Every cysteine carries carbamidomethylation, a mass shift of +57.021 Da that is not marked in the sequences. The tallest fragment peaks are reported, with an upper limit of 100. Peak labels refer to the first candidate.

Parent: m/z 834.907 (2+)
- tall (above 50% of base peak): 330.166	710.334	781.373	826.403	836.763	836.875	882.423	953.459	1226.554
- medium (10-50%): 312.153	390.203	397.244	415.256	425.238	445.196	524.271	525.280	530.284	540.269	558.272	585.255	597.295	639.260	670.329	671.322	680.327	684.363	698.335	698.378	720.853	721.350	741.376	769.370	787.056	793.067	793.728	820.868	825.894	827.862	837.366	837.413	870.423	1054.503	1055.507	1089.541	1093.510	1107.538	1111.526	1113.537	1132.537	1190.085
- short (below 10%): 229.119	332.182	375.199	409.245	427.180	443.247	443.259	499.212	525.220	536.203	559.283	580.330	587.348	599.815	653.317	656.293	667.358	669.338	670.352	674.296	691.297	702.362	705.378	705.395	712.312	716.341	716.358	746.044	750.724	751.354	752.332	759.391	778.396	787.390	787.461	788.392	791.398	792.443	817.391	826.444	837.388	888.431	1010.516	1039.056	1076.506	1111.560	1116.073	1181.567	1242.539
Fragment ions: y3 (409.245), y4 (524.271), y5 (653.317), y6 (710.334), y7 (781.373), y8 (882.423), y9 (953.459), y10 (1054.503), y11 (1111.526), y12 (1226.554), y13^2 (670.329), y14^2 (720.853), b2 (229.119), b3 (330.166), b4 (443.247), b5 (558.272), b7 (716.341), b8 (787.390), b9 (888.431), y11-H2O (1093.510), b3-H2O (312.153), b4-H2O (425.238), b5-H2O (540.269), b6-H2O (597.295), b7-H2O (698.335), b8-H2O (769.370), b9-H2O (870.423), b13-H2O (1242.539), a4 (415.256), a5 (530.284), a8 (759.391), parent-H2O^2 (825.894), int(DTID) (445.196), y14^2 M+1 (721.350), parent-H2O^2 M+1 (826.403), y10 M+1 (1055.507)
Putative peptide: LDTIDGTATAGEDYVK
Certainty: 99%
Next best: nothing close
Mods: none | Molecular formula: C71H113N17O29 | Matched intensity: 56% | Backbone bonds with an ion: 12 of 15 | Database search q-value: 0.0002 | Neutral mass: 1667.799 Da

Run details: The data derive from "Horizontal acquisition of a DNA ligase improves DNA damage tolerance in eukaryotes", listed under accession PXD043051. Sample: Adineta vaga. Sample conditions: material: whole animal soluble protein extract. The enzyme used for digestion was trypsin. The data come from timsTOF Pro.